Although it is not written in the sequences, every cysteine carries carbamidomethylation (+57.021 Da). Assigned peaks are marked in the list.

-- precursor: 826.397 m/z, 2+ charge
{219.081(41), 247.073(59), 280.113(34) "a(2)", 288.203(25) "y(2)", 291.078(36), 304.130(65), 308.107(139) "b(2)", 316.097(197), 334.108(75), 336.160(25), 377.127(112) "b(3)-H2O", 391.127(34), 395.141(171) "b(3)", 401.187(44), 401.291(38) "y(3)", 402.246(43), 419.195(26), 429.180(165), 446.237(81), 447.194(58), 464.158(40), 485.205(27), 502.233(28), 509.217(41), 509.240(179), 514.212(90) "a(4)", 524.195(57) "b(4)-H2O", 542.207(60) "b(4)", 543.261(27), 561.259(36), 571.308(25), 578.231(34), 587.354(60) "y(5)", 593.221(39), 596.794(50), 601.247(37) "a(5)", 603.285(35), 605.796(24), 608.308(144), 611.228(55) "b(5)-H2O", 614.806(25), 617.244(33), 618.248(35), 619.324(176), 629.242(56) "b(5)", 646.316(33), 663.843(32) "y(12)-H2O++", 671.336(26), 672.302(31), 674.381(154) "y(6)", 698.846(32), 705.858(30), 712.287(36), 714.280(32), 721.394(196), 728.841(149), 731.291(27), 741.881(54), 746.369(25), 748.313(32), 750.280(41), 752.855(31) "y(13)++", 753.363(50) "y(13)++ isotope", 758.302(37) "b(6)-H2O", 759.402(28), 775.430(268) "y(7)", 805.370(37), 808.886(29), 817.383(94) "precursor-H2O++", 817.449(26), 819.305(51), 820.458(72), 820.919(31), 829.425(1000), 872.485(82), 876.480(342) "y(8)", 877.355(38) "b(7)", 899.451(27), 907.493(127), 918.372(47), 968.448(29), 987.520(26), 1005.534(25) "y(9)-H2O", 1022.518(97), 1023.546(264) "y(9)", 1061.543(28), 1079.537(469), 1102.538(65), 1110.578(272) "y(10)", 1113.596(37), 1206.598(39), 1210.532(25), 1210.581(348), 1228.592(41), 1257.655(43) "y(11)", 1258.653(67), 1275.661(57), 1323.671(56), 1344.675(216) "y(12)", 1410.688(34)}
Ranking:
1) FCSFSFTTSGELIR (prob. 0.99)
Mods: only the fixed ones
Molecular formula: C74H110N18O23S
Calculated monoisotopic mass: 1650.7712 Da
Bond coverage: 11 of 13

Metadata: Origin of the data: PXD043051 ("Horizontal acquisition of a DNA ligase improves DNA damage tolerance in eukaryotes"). The sample under study is from Adineta vaga. Sample details: material: whole animal soluble protein extract. Digested with trypsin. Instrument used: timsTOF Pro.